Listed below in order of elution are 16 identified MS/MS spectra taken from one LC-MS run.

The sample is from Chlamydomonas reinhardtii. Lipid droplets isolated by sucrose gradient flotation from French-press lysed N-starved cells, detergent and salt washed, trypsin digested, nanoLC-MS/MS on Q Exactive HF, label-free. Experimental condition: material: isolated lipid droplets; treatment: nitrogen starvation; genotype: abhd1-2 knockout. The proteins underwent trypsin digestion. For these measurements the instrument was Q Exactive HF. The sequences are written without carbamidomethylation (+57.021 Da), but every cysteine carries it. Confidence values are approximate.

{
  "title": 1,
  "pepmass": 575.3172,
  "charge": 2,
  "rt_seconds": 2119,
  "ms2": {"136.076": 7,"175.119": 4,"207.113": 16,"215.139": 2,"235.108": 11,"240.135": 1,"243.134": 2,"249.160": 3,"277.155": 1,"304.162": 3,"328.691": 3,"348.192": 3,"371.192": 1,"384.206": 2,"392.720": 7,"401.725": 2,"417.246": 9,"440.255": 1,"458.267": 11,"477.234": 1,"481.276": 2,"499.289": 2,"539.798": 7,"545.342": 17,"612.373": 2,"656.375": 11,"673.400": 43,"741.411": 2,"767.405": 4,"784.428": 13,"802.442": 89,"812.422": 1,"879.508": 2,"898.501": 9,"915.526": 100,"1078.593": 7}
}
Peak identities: {"Y immonium": 136.076, "y1": 175.119, "a2": 207.113, "int LE-CO": 215.139, "b2": 235.108, "int LE": 243.134, "int YL-CO": 249.160, "int YL": 277.155, "y2": 304.162, "y5-NH3 2+": 328.691, "b3": 348.192, "int LEQ": 371.192, "y6-H2O 2+": 392.720, "y6 2+": 401.725, "y3": 417.246, "y7 2+": 458.267, "b4": 477.234, "int LEQK": 499.289, "y8 2+": 539.798, "y4": 545.342, "y5-NH3": 656.375, "y5": 673.400, "y6-H2O": 784.428, "y6": 802.442, "y7-NH3": 898.501, "y7": 915.526, "y8": 1078.593}
Candidate: AYLEQKLER (99%)

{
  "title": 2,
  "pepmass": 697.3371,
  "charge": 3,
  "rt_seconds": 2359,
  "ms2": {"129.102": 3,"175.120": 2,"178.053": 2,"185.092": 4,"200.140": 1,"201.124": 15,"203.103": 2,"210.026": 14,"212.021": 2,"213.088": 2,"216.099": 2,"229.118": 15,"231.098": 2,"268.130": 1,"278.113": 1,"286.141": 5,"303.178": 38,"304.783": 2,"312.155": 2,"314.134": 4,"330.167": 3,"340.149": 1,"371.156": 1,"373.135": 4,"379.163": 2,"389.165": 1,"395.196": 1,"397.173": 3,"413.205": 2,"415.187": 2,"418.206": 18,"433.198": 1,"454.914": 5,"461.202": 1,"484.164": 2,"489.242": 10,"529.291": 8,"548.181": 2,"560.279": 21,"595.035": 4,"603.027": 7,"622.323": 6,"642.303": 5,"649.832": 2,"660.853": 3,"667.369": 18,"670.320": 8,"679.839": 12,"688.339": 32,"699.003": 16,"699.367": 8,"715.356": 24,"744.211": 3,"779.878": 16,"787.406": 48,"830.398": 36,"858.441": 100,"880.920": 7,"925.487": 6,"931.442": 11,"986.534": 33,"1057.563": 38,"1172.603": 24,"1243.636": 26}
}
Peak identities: {"y1": 175.120, "int TT-H2O": 185.092, "int AK": 200.140, "a2": 201.124, "int TT": 203.103, "int ET-H2O": 213.088, "b2": 229.118, "int ET": 231.098, "y3": 303.178, "b3-H2O": 312.155, "b3": 330.167, "int ADAD": 373.135, "b4-H2O": 413.205, "y4": 418.206, "y5": 489.242, "y11 2+": 529.291, "y6": 560.279, "y13 2+": 622.323, "y7-H2O": 670.320, "y14 2+": 679.839, "y7": 688.339, "y15 2+": 715.356, "y16 2+": 779.878, "y8": 787.406, "y17 2+": 830.398, "y9": 858.441, "y18 2+": 880.920, "y19 2+": 931.442, "y10": 986.534, "y11": 1057.563, "y12": 1172.603, "y13": 1243.636}
Candidate: VETTTEADADAKAVQAADAGR (99%)

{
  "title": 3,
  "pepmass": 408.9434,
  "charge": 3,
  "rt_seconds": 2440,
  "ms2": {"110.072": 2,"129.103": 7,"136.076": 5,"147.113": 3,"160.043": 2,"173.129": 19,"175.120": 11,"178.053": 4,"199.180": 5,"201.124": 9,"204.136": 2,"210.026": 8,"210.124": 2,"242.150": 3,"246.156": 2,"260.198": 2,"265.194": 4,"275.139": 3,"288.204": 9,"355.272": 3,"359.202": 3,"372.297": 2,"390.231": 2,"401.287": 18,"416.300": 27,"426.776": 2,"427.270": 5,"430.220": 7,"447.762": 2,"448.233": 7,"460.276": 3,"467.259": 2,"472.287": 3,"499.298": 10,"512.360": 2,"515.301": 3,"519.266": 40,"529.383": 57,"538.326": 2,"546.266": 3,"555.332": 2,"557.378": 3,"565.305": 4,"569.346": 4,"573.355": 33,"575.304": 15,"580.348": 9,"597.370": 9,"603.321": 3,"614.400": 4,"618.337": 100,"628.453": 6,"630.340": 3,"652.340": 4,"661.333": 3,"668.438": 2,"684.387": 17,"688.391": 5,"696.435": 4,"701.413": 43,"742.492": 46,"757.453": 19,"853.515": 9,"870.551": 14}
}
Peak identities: {"y1-H2O": 129.103, "y1": 147.113, "y4 2+": 265.194, "b3": 355.272, "y3": 416.300, "y8-NH3 2+": 427.270, "y4-NH3": 512.360, "y4": 529.383, "b6-NH3": 580.348, "b6": 597.370, "y5": 628.453, "y6-NH3": 668.438, "b7": 696.435, "y7": 742.492, "y8-NH3": 853.515, "y8": 870.551}
Candidate: KLIQGGVLLRK (99%)

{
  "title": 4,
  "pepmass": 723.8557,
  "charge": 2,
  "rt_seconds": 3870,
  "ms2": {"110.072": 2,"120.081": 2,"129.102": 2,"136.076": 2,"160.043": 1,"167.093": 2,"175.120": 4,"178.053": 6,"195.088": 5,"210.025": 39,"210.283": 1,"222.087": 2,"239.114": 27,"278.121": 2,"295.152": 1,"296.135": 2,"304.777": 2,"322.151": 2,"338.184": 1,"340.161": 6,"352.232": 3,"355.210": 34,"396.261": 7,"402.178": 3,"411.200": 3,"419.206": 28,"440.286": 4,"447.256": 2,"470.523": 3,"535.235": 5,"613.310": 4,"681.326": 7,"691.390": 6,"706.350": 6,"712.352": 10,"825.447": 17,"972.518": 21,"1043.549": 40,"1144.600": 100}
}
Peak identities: {"H immonium": 110.072, "F immonium": 120.081, "y1": 175.120, "b2": 239.114, "y2": 322.151, "b3": 340.161, "y3-CH4SO": 355.210, "y3-NH3": 402.178, "b4": 411.200, "y3": 419.206, "y7-CH4SO": 825.447, "y8-CH4SO": 972.518, "y9-CH4SO": 1043.549, "y10-CH4SO": 1144.600}
Candidate: THTAFLLEDPM[Oxidation]R (99%)

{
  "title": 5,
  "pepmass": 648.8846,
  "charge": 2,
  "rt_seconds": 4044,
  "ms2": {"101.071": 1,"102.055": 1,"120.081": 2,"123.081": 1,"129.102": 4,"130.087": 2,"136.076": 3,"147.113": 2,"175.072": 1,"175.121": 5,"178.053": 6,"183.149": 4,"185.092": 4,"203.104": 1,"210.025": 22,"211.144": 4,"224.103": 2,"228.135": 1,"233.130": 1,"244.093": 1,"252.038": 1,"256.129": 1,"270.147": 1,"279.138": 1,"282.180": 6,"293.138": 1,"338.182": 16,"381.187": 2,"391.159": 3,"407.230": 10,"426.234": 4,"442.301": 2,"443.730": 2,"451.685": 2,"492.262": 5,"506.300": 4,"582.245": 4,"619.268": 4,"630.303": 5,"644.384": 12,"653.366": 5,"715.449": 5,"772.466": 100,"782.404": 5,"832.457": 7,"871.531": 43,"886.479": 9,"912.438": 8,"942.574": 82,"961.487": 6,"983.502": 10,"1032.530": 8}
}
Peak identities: {"E immonium": 102.055, "y1-H2O": 129.102, "y1-NH3": 130.087, "y1": 147.113, "int PL-CO": 183.149, "int SP": 185.092, "int PL": 211.144, "b3-H2O": 224.103, "int AVG": 228.135, "int PLA": 282.180, "b5": 426.234, "b8": 653.366, "y6": 715.449, "y7": 772.466, "b9": 782.404, "y8": 871.531, "y9": 942.574}
Candidate: GSPLAVGAEIVRK (99%)

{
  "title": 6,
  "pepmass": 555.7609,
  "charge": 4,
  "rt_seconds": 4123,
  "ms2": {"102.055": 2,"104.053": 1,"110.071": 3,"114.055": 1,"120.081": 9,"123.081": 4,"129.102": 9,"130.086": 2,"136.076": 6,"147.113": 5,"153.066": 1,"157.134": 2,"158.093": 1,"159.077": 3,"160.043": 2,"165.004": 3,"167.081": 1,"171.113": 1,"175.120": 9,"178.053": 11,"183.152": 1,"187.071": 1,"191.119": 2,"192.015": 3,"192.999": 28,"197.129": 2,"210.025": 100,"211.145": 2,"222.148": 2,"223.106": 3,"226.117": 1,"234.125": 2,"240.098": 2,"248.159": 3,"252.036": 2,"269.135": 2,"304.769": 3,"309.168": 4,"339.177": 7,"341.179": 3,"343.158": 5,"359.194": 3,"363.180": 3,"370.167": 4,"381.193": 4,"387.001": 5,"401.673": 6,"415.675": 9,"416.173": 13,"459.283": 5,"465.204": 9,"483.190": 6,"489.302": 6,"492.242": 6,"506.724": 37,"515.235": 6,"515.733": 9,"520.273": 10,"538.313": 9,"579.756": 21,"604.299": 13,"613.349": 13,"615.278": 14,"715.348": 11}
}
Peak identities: {"M immonium": 104.053, "H immonium": 110.071, "F immonium": 120.081, "y1-H2O": 129.102, "y1-NH3": 130.086, "y1": 147.113, "y2": 248.159, "y3-NH3": 359.194, "b7 2+": 415.675, "b8 2+": 465.204, "y4": 489.302, "b9-H2O 2+": 506.724, "b9 2+": 515.733, "b10 2+": 579.756, "b11 2+": 615.278, "y6-NH3": 715.348}
Candidate: RGDGHFCVTQAMQQDLQTK (90%)

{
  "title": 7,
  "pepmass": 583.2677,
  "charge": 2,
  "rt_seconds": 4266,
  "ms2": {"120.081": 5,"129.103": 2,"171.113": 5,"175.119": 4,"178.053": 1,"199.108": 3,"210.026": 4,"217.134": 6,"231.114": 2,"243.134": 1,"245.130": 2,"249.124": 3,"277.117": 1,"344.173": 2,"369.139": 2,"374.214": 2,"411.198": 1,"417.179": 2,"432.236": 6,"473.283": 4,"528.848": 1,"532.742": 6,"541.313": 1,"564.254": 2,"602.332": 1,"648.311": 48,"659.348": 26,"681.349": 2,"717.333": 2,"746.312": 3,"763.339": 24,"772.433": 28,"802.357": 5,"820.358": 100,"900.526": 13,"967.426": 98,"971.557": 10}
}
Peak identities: {"F immonium": 120.081, "a2": 171.113, "y1": 175.119, "b2": 199.108, "int PF-CO": 217.134, "int PF": 245.130, "y2-NH3": 344.173, "int PFGD": 417.179, "y3": 432.236, "y9 2+": 532.742, "y5": 648.311, "y6-NH3": 746.312, "y6": 763.339, "y7-H2O": 802.357, "y7": 820.358, "y8": 967.426}
Candidate: TPFGDSEAWR (99%)

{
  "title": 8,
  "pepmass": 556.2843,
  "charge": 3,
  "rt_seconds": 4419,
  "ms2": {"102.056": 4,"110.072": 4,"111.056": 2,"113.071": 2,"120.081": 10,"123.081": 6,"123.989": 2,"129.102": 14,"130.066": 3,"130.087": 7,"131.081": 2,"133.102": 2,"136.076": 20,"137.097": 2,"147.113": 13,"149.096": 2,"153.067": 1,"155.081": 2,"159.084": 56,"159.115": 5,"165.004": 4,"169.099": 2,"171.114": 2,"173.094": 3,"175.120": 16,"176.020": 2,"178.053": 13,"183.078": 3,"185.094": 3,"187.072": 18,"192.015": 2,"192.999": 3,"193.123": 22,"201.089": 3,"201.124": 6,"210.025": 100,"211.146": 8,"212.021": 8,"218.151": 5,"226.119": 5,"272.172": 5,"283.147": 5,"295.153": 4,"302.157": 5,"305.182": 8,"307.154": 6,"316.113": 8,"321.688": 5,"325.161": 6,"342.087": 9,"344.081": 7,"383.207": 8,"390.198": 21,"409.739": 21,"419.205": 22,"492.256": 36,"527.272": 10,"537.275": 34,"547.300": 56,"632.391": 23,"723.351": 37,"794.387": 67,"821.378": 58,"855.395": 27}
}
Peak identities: {"E immonium": 102.056, "F immonium": 120.081, "y1-H2O": 129.102, "y1-NH3": 130.087, "y1": 147.113, "y2-NH3": 201.124, "y2": 218.151, "y3": 305.182, "b5-H2O 2+": 321.688, "b3": 419.205, "b9-H2O 2+": 537.275, "b4": 547.300, "y9": 821.378}
Candidate: RFDKLWGGMEAASAK (90%)

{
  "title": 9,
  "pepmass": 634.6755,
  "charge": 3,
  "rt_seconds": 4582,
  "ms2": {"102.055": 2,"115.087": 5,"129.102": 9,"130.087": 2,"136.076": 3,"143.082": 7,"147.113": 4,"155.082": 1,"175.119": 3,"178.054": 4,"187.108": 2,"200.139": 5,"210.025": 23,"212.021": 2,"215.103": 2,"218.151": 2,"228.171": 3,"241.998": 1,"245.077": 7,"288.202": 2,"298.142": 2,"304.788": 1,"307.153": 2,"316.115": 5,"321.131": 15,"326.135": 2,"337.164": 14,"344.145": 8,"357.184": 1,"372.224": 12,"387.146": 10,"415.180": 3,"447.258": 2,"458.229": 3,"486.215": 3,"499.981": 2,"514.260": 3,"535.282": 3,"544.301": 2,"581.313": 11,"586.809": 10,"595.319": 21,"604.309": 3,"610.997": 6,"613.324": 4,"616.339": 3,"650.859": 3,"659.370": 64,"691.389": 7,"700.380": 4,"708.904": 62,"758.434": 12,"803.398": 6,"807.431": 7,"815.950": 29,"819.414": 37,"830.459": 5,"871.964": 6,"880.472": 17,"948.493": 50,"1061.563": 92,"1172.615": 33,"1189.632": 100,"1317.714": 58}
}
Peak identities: {"E immonium": 102.055, "a2": 115.087, "y1-H2O": 129.102, "y1-NH3": 130.087, "Y immonium": 136.076, "b2": 143.082, "y1": 147.113, "int PG": 155.082, "int DV-CO": 187.108, "y2-H2O": 200.139, "int DV": 215.103, "y2": 218.151, "int VK": 228.171, "int ED": 245.077, "int AED": 316.115, "int EDV-H2O": 326.135, "int EDV": 344.145, "y4": 372.224, "b4": 387.146, "int AEDV": 415.180, "b5": 486.215, "y5": 535.282, "y14 3+": 544.301, "y10-NH3 2+": 586.809, "y10 2+": 595.319, "y16 3+": 610.997, "y11-NH3 2+": 650.859, "y11 2+": 659.370, "y6": 691.389, "y12-NH3 2+": 700.380, "y12 2+": 708.904, "y13 2+": 758.434, "y7-NH3": 803.398, "y14-NH3 2+": 807.431, "y14 2+": 815.950, "y15-NH3 2+": 871.964, "y15 2+": 880.472, "y8": 948.493, "y9": 1061.563, "y10-NH3": 1172.615, "y10": 1189.632, "y11": 1317.714}
Candidate: AAEDVVKQIQERYPGAK (99%)

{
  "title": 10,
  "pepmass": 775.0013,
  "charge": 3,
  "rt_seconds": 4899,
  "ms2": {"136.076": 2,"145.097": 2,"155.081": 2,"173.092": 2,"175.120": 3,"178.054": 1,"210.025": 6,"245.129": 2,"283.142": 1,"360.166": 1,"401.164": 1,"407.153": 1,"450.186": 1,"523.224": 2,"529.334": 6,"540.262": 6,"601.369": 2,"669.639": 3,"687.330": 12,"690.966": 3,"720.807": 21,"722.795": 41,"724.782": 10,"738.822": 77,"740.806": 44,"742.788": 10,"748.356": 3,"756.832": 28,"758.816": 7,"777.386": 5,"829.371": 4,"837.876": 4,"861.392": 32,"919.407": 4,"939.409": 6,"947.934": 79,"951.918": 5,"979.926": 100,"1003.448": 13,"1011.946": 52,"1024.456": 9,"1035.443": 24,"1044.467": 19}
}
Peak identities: {"Y immonium": 136.076, "a2": 145.097, "b2-H2O": 155.081, "b2": 173.092, "y1": 175.120, "b3-H2O": 283.142, "y3-NH3": 360.166, "y4-NH3": 523.224, "y4": 540.262, "y5": 687.330, "b12-H2O 2+": 722.795, "y7": 861.392, "b8": 939.409, "y16 2+": 1011.946, "y8": 1024.456}
Candidate: ATQGYM[Oxidation]DRVNM[Oxidation]YSSFYMAR (90%)

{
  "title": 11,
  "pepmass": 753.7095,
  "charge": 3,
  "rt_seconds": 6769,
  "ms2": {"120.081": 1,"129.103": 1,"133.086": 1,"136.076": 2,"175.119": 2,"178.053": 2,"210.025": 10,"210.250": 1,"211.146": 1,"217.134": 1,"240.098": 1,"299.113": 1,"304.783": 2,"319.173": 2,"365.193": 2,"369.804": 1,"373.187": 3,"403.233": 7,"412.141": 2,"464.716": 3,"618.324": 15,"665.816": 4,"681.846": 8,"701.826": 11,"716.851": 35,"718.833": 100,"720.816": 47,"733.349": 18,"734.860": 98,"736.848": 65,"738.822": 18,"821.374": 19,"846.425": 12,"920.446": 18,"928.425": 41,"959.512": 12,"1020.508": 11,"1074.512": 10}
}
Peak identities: {"F immonium": 120.081, "a2": 129.103, "y1": 175.119, "y3": 319.173, "b8 2+": 464.716, "y6": 618.324, "y7": 733.349, "y8": 846.425, "b8": 928.425, "y9": 959.512}
Candidate: VGRTPECQPFQLLDAEVSGR (90%)

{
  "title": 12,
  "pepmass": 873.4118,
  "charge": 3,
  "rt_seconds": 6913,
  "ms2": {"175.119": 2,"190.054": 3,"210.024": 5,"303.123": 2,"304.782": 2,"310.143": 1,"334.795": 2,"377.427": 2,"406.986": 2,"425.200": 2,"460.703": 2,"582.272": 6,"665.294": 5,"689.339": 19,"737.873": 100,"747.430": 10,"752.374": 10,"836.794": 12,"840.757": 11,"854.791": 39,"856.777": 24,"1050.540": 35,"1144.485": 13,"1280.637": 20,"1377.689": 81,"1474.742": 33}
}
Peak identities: {"y1": 175.119, "b1": 190.054, "y4": 582.272, "y13 2+": 689.339, "y14 2+": 737.873, "y6": 752.374, "y10": 1050.540, "b12": 1144.485, "y12": 1280.637, "y13": 1377.689, "y14": 1474.742}
Candidate: [Acetyl]-M[Oxidation]EDGKAPGAAGTPPTEGGAIGIMFER (90%)

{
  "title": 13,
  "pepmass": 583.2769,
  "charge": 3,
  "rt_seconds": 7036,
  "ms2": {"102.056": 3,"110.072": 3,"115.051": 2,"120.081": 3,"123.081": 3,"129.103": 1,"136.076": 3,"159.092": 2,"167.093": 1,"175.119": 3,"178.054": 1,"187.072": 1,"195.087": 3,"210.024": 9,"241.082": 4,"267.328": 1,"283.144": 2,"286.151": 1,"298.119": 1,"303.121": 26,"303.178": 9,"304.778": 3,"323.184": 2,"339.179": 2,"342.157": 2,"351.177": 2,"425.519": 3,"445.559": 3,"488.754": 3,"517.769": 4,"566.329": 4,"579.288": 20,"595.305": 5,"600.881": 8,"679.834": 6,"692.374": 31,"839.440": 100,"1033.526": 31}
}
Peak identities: {"E immonium": 102.056, "H immonium": 110.072, "b2": 115.051, "F immonium": 120.081, "W immonium": 159.092, "int GH-CO": 167.093, "y1": 175.119, "int GE": 187.072, "int GH": 195.087, "y2-NH3": 286.151, "y2": 303.178, "int GHF": 342.157, "int GVGH": 351.177, "y7 2+": 488.754, "y4": 579.288, "y10 2+": 595.305, "y11-NH3 2+": 679.834, "y5": 692.374, "y6": 839.440, "y8": 1033.526}
Candidate: GGEEWGVGHFLFEQR (99%)

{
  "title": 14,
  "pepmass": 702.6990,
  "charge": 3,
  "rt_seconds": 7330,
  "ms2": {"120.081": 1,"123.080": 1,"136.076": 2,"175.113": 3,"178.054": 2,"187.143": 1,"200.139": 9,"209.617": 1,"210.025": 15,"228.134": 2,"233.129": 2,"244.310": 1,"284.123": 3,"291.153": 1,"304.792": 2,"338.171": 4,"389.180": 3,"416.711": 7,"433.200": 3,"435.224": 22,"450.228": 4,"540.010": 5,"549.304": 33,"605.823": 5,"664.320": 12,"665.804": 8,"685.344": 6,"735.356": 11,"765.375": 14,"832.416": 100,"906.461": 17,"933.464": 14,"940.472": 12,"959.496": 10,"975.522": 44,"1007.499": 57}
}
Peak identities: {"a2": 200.139, "b2": 228.134, "int PAD": 284.123, "y8 2+": 416.711, "y4-NH3": 433.200, "y4": 450.228, "y5": 549.304, "y6": 664.320, "y7": 735.356, "y8": 832.416, "y9": 933.464, "b8": 959.496}
Candidate: NLLDRIM[Oxidation]SLTTPADVSSTR (90%)

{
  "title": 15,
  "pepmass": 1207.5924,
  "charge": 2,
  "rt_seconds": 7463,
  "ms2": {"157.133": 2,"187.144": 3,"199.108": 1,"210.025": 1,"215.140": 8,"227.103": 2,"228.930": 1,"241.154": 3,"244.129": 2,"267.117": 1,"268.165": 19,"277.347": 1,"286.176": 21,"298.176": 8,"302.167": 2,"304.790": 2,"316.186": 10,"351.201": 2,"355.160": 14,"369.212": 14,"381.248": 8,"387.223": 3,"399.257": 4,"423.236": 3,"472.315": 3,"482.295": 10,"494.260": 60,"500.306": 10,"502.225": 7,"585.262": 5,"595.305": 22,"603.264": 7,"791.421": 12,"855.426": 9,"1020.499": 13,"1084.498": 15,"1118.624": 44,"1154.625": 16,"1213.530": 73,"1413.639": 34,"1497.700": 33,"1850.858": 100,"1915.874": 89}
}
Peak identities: {"a2": 157.133, "int IT-CO": 187.144, "int TP": 199.108, "int IT": 215.140, "int PE": 227.103, "b3-H2O": 268.165, "b3": 286.176, "int TLT-H2O": 298.176, "int TLT": 316.186, "int PEQ": 355.160, "b4-H2O": 381.248, "b4": 399.257, "a5": 472.315, "b5-H2O": 482.295, "y4": 494.260, "b5": 500.306, "int PEQF": 502.225, "y5": 595.305, "y7": 855.426, "y9-CH4SO": 1020.499, "y9": 1084.498, "y10": 1213.530, "y12": 1413.639}
Candidate: AITLTPEQFTVENDLM[Oxidation]TPSYK (90%)

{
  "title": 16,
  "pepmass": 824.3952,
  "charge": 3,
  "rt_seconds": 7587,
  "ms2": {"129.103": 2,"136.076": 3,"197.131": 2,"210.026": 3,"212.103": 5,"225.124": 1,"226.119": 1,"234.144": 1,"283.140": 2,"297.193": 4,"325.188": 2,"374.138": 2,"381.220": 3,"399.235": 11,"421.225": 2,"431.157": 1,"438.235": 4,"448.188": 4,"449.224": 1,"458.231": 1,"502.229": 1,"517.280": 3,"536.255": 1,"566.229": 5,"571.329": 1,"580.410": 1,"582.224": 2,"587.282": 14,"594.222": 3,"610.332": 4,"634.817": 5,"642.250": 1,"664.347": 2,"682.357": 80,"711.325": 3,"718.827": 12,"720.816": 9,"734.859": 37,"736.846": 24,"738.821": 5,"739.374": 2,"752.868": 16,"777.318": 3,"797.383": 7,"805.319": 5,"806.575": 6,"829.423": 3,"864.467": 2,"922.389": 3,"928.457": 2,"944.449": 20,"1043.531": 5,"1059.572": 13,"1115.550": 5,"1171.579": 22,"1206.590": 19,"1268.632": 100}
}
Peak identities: {"y1-H2O": 129.103, "Y immonium": 136.076, "int VP": 197.131, "int PN": 212.103, "y2": 234.144, "b3-NH3": 283.140, "int PGGI": 325.188, "int PEM[Oxidation]": 374.138, "b4": 399.235, "int PEM[Oxidation]G": 431.157, "y4": 438.235, "int PFGFS": 536.255, "int PGGIFD": 587.282, "int PEM[Oxidation]GY": 594.222, "b6": 610.332, "y12 2+": 634.817, "y6-H2O": 664.347, "y6": 682.357, "y7": 797.383, "y8": 944.449, "y11": 1171.579, "y12": 1268.632}
Candidate: GNKVPNPEM[Oxidation]GYPGGIFDPFGFSK (90%)